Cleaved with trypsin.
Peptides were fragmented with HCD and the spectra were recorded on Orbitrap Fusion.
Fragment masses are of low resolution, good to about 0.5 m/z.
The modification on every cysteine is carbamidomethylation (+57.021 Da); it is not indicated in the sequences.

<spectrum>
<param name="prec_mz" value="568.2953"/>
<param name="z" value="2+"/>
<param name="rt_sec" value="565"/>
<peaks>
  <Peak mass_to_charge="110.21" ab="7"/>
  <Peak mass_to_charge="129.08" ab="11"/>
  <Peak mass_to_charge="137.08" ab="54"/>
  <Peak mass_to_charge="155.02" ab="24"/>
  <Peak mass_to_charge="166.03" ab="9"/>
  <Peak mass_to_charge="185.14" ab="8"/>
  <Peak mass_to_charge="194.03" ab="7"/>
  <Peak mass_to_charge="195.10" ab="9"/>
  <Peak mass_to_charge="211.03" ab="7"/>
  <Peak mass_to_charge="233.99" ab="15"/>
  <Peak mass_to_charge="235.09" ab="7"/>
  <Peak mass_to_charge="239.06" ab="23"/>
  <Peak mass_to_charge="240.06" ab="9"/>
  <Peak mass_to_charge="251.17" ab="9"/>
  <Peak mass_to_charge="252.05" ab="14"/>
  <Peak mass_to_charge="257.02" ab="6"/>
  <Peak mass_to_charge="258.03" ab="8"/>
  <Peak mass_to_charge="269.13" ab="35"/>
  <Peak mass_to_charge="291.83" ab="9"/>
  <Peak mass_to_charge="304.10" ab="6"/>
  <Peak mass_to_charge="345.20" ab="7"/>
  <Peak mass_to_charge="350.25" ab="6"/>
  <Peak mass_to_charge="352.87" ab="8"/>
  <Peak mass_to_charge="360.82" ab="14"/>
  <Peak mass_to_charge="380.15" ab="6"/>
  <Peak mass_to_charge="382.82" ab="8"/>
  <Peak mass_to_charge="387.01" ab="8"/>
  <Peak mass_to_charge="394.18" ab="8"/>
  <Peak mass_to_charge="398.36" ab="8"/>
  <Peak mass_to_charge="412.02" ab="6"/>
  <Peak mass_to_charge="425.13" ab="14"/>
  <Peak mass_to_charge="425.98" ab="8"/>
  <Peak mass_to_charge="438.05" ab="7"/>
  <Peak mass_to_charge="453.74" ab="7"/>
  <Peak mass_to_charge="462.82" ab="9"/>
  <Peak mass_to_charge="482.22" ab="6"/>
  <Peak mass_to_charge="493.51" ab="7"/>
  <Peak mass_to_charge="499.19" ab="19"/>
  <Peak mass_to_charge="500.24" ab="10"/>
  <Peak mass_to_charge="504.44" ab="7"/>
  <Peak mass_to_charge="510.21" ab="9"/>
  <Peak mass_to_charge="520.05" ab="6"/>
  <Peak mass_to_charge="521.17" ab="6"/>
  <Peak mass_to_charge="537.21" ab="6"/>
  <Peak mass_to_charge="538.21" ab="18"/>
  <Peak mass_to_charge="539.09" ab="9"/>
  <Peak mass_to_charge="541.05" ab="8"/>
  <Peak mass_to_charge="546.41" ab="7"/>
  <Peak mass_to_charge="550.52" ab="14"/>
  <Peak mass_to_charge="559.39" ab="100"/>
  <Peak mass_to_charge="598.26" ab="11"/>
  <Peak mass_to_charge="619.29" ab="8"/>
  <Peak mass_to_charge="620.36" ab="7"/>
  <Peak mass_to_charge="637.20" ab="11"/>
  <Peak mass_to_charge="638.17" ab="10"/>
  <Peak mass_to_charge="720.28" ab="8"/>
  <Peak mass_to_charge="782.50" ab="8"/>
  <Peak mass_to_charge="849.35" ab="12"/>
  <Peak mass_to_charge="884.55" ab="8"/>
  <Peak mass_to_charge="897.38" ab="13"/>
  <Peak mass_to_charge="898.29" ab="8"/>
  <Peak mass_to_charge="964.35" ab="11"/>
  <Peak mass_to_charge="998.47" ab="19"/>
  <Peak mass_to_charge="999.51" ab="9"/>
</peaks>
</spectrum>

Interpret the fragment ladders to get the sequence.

The neutral mass of the precursor (m/z 568.2953, 2+) is 1134.576 Da.

y fragments, read from the C-terminus, starting with one water and one proton (19.018):
y 155.02: +136.00 = an unassigned stretch
y 269.13: +114.11 = N
y 499.19: +230.06 = possibly D + D, or E + T, or M + V
y 598.26: +99.07 = V
y 782.50: +184.24 = possibly A + L/I, or P + S
y 897.38: +114.88 = D
y 998.47: +101.09 = T
From the final y ion to the full peptide (MH+): 137.11 = H

b series | from N-terminus | start H+ (1.007):
b2 239.06: +238.05 = possibly H + T
b 425.13: +186.07 = possibly W, or A + D, or E + G, or S + V
b 538.21: +113.08 = L/I
b 637.20: +98.99 = V

Between the cleavages of b 425.13 and y 782.50, by the precursor mass: 71.04 = A

Partial sequence: HTDALV<230.06>N<136.00>. L = Leu or Ile.

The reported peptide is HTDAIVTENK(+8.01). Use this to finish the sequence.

TE weighs 230.090, for the gap of 230.06.
K(+8.01) weighs 136.109, for the gap of 136.00.
The peptide's calculated mass is 1134.576 Da.

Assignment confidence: 99%
Annotated peaks:
y1-H2O 137.08
y1 155.02
a2 211.03
b2 239.06
y2-H2O 251.17
y2-NH3 252.05
y2 269.13
y3-H2O 380.15
b4 425.13
y4-NH3 482.22
y4 499.19
a5 510.21
b5 538.21
b5 iso1 539.09
prec-H2O++ 559.39
y5 598.26
b6-H2O 619.29
b6 637.20
b7-H2O 720.28
y7 782.50
b8-H2O 849.35
y8 897.38
y8 iso1 898.29
b9-NH3 964.35
y9 998.47
y9 iso1 999.51